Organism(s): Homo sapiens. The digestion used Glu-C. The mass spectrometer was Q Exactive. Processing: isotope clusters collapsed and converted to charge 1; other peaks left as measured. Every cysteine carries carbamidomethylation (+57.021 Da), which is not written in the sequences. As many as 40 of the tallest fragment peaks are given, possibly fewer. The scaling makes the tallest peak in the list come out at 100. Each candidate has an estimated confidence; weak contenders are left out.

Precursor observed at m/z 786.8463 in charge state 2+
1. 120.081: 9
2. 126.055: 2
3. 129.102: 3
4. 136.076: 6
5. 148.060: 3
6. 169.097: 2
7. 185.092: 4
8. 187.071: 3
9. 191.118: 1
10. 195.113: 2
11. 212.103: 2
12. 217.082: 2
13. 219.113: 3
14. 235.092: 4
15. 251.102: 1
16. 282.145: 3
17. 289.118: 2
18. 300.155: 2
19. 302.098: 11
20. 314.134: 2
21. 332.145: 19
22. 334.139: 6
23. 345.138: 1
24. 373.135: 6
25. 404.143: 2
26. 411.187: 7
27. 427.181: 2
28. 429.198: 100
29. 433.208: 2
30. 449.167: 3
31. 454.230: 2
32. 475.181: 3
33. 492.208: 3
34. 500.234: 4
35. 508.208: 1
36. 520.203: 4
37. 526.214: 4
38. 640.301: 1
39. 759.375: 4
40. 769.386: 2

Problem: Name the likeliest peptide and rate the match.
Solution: ADDAFVGFSYAPPSE
Reliability: 99%

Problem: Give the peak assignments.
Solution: 120.081 is imm. F | 136.076 is imm. Y | 148.060 is y1 | 169.097 is AP internal | 185.092 is PS internal | 187.071 is b2 | 191.118 is AF-CO internal | 195.113 is PP internal | 217.082 is y2-H2O | 219.113 is AF internal | 235.092 is y2 | 251.102 is SY internal | 282.145 is PPS internal | 302.098 is b3 | 314.134 is y3-H2O | 332.145 is y3 | 334.139 is DAF internal | 345.138 is a4 | 373.135 is b4 | 411.187 is y4-H2O | 429.198 is y4 | 433.208 is DAFV internal | 449.167 is DDAF internal | 492.208 is a5 | 500.234 is y5 | 520.203 is b5

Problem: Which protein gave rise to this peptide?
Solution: Serine/threonine-protein kinase Sgk3 (SGK3, Q96BR1), residues 478 to 492.

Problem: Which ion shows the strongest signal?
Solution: It is y4 at m/z 429.198: the last 4 residues (PPSE), charge 1+.

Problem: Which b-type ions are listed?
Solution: b2, b3, b4 and b5.